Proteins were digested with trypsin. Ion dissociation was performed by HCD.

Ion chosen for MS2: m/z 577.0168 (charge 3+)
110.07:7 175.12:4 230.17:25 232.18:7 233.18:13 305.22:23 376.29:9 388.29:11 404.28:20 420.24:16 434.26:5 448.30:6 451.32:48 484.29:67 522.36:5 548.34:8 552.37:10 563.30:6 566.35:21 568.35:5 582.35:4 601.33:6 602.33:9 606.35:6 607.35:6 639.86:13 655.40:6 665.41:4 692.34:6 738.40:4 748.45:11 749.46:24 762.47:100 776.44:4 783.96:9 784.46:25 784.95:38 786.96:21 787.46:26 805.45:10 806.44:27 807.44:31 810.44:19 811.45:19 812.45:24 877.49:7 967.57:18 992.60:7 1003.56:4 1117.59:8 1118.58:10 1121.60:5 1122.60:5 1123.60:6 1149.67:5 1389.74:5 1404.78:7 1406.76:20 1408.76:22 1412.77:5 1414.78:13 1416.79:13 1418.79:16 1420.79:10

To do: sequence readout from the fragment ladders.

At charge 3+, a precursor m/z of 577.0168 gives a neutral mass of 1728.029 Da.

y ladder as read from the C-terminus, with water plus a proton (19.018) as the base:
y1 451.32: +432.30 = K(+304.21)
y2 566.35: +115.03 = perhaps D
y3 665.41: +99.06 = V
y4 762.47: +97.06 = P
y5 877.49: +115.02 = D
From the last y ion to the intact peptide (MH+): 851.55 = perhaps D + K(+304.21), after taking off the terminal +304.21 (order unknown)

Series: b; read from: N-terminus; start: a proton (1.007):
b1 420.24: +419.23 = D with the terminal +304.21
b3 967.57: +547.33 = perhaps D + K(+304.21) (order unknown)

From b 420.24, y 877.49 and the neutral mass: 432.31 = K(+304.21)

These singly charged ions give only part of the sequence: [TMTpro]-DK[TMTpro]DPV{115.03}K[TMTpro].

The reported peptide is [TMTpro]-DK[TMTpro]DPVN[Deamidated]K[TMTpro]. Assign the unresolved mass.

N[Deamidated] weighs 115.027, for the gap of 115.03.
Calculated mass 1728.024 Da; observed 1728.029 Da.

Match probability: 0.99
Interpreted peaks: 762.47 (y4); 484.29 (b3^2); 451.32 (y1); 305.22 (whole tag); 566.35 (y2); 967.57 (b3); 420.24 (b1); 639.86 (b6^2); 548.34 (y2-H2O); 877.49 (y5); 655.40 (y6^2); 582.35 (b5^2); 665.41 (y3)